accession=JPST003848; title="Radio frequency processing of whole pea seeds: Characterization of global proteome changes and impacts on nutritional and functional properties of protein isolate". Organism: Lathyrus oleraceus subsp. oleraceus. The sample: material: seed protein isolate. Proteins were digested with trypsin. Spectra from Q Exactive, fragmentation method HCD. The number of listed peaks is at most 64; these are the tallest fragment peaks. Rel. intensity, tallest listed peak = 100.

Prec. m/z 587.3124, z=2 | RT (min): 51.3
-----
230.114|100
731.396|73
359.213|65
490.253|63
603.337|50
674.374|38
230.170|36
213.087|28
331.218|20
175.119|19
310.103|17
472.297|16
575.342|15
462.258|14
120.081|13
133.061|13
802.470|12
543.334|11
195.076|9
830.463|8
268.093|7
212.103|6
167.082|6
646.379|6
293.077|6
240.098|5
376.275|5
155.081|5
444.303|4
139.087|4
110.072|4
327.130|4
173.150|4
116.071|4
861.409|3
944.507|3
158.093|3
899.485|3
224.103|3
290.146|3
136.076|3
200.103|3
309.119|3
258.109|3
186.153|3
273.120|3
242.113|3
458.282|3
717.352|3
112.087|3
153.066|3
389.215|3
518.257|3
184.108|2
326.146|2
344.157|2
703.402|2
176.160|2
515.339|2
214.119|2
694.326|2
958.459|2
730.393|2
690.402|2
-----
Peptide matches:
1) [TMT6plex]-EMLAGVNPN 90%
2) [TMT6plex]-EMIAGVNPN 5%
These differ only by I and L, which have the same mass.
Molecular formula: C47[13C]4H85N12[15N]O16S
Calculated mass: 1172.6062 Da
Error: +3.4 ppm
Intensity explained: 73%
Precursor neutral mass: 1172.610 Da
Order not fixed by the main ion series: none
Annotated peaks (best match): y1 133.061; y2-H2O 212.103; y2-NH3 213.087; int(VN) 214.119; y2 230.114; cleaved tag 230.170; y3-H2O 326.146; y3-NH3 327.130; a1 331.218; y3 344.157; b1 359.213; a2 462.258; b2 490.253; a3 575.342; b3 603.337; a4 646.379; b4 674.374; a5 703.402; b5 731.396; a6 802.470; b6 830.463; b7 944.507